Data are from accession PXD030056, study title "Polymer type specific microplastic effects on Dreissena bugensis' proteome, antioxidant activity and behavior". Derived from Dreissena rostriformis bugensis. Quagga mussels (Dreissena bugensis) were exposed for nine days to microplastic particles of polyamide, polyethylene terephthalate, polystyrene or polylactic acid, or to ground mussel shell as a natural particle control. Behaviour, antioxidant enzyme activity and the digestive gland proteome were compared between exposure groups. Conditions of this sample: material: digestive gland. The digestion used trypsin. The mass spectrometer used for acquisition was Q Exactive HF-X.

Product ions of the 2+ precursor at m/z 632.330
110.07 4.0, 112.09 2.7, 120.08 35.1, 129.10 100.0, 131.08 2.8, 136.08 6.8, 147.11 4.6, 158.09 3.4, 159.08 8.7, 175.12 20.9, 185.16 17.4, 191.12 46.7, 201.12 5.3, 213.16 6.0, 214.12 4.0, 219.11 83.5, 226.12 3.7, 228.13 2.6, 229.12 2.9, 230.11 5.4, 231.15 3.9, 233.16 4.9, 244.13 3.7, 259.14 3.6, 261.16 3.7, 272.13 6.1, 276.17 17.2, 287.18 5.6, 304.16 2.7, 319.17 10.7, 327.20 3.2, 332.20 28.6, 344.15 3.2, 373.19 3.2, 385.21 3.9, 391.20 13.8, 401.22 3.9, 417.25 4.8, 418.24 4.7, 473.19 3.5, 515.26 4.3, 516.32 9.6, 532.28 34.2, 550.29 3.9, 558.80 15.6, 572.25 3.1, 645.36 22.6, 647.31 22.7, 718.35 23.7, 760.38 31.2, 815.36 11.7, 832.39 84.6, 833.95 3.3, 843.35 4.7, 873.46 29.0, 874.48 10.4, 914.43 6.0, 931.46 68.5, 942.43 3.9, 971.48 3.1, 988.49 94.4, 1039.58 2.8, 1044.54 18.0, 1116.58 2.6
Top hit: FKDIDEVIER [confident, 99%]
Molecular formula: C56H90N14O19; Calculated mass: 1262.6507 Da; Share of listed intensity explained: 32%; Backbone bonds with an ion: 9 of 9
Identified fragments: 112.09: Imm-R-NH3 | 120.08: Imm-F | 158.09: y1-NH3+ | 175.12: y1+ | 259.14: b2-NH3+ | 276.17: b2+ | 304.16: y2+ | 344.15: DID internal | 373.19: b3-H2O+ | 391.20: b3+ | 417.25: y3+ | 473.19: DIDE internal | 516.32: y4+ | 550.29: y9-NH3++ | 558.80: y9++ | 645.36: y5+ | 760.38: y6+ | 873.46: y7+ | 988.49: y8+ | 1116.58: y9+